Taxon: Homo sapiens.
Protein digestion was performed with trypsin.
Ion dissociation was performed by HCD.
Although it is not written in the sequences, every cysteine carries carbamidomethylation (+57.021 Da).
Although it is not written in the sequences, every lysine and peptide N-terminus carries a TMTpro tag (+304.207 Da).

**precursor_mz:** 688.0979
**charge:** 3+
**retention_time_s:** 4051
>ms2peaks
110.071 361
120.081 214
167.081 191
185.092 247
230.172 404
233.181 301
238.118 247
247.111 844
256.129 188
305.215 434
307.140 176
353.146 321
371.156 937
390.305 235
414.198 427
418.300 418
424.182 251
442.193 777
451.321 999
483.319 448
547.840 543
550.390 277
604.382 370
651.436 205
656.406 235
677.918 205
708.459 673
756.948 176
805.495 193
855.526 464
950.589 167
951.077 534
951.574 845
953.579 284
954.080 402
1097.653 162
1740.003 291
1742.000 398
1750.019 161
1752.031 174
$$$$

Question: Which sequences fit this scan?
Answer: IKDELFGTVK (confidence 99%)

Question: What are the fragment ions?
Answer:
120.081,imm(F)
305.215,cleaved tag
390.305,a1
418.300,b1
451.321,y1
483.319,b3++
547.840,b4++
550.390,y2
604.382,b5++
651.436,y3
677.918,b6++
708.459,y4
756.948,b8++
855.526,y5
1097.653,y7

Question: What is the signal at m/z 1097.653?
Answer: That peak, m/z 1097.653, is y7: the last 7 residues (ELFGTVK), charge 1+.

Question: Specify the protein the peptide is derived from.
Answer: Twinfilin-2 (TWF2, Q6IBS0), residues 117 to 126.

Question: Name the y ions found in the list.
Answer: y1, y2, y3, y4, y5 and y7.